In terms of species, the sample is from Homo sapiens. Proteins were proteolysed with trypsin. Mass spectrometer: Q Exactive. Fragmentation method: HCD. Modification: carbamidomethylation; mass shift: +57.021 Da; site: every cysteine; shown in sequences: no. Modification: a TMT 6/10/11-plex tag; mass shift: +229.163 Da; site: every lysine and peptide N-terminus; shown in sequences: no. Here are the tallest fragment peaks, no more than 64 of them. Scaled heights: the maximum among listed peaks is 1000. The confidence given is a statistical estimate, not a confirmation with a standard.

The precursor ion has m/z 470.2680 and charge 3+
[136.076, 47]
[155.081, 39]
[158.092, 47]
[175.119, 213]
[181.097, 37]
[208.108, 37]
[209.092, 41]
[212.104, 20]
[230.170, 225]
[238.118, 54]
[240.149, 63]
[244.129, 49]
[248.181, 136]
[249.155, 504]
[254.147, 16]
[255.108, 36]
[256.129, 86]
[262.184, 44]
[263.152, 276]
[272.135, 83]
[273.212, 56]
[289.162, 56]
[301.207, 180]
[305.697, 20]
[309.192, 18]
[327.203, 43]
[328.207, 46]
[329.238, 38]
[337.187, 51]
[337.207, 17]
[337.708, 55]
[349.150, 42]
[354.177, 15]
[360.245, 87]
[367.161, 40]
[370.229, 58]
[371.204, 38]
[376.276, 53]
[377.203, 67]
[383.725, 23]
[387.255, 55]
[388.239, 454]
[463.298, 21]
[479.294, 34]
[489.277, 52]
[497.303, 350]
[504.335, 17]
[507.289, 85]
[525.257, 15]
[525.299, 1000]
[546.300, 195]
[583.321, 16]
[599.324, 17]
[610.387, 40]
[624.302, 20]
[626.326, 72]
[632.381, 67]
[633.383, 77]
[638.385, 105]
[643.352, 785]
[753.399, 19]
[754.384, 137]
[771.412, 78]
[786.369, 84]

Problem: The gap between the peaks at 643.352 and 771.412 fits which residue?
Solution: Peak-to-peak difference 128.060; matches glutamine (Q), residue mass 128.059.

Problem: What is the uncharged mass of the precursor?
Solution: 1407.782 Da, calculated as (m/z − 1.00728) × 3.

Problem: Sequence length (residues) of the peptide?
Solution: Residues: 11.

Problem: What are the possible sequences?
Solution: ASHIQPGTVNR - high

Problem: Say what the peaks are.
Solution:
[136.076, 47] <?>
[155.081, 39] <PG internal>
[158.092, 47] <y1-NH3>
[175.119, 213] <y1>
[181.097, 37] <?>
[208.108, 37] <?>
[209.092, 41] <?>
[212.104, 20] <?>
[230.170, 225] <whole tag>
[238.118, 54] <PGT-H2O internal>
[240.149, 63] <?>
[244.129, 49] <?>
[248.181, 136] <?>
[249.155, 504] <?>
[254.147, 16] <b3-H2O++>
[255.108, 36] <?>
[256.129, 86] <PGT internal>
[262.184, 44] <?>
[263.152, 276] <b3++>
[272.135, 83] <y2-NH3>
[273.212, 56] <a1>
[289.162, 56] <y2>
[301.207, 180] <b1>
[305.697, 20] <?>
[309.192, 18] <?>
[327.203, 43] <?>
[328.207, 46] <?>
[329.238, 38] <?>
[337.187, 51] <?>
[337.207, 17] <?>
[337.708, 55] <?>
[349.150, 42] <?>
[354.177, 15] <?>
[360.245, 87] <a2>
[367.161, 40] <?>
[370.229, 58] <b2-H2O>
[371.204, 38] <y3-NH3>
[376.276, 53] <?>
[377.203, 67] <y7-H2O++>
[383.725, 23] <b5++>
[387.255, 55] <?>
[388.239, 454] <b2>
[463.298, 21] <?>
[479.294, 34] <?>
[489.277, 52] <y4>
[497.303, 350] <a3>
[504.335, 17] <?>
[507.289, 85] <b3-H2O>
[525.257, 15] <?>
[525.299, 1000] <b3>
[546.300, 195] <y5>
[583.321, 16] <?>
[599.324, 17] <?>
[610.387, 40] <a4>
[624.302, 20] <?>
[626.326, 72] <y6-NH3>
[632.381, 67] <?>
[633.383, 77] <?>
[638.385, 105] <b4>
[643.352, 785] <y6>
[753.399, 19] <y7-H2O>
[754.384, 137] <y7-NH3>
[771.412, 78] <y7>
[786.369, 84] <?>

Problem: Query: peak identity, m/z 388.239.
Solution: m/z 388.239 is assigned as b2, that is, the first 2 residues (AS), charge 1+.